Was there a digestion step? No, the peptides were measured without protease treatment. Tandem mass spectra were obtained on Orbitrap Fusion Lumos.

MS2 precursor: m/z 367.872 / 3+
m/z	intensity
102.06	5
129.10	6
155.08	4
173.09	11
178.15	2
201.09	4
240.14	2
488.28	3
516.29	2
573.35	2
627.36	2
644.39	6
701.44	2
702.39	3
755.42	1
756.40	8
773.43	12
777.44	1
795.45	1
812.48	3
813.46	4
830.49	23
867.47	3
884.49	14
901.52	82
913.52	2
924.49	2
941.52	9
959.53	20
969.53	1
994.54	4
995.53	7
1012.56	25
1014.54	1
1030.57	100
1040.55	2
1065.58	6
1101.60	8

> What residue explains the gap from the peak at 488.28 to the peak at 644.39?
The match is arginine (R): gap 156.11, residue mass 156.10.

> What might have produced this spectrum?
AEKERLREA
Assignment confidence: 90%
Close rivals: AEKEAARKAAG, 10%
More than one peptide fits the precursor and some of the fragments.

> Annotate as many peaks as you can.
imm. E 102.06 | a2 173.09 | b2 201.09 | y4 488.28 | y5-NH3 627.36 | y5 644.39 | y6-H2O 755.42 | y6-NH3 756.40 | y6 773.43 | y7-NH3 884.49 | y7 901.52 | b8-H2O 994.54 | b8-NH3 995.53 | b8 1012.56 | y8 1030.57 | precursor 1101.60

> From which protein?
Band 4.1-like protein 5 (EPB41L5, Q9HCM4), residues 18 to 26.

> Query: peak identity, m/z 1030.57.
The ion y8 gives the peak at m/z 1030.57; it corresponds to the last 8 residues (EKERLREA), charge 1+.

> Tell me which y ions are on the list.
y4, y5, y6, y7 and y8.

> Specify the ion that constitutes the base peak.
The ion observed at m/z 1030.57 is y8. It represents the last 8 residues (EKERLREA), charge 1+.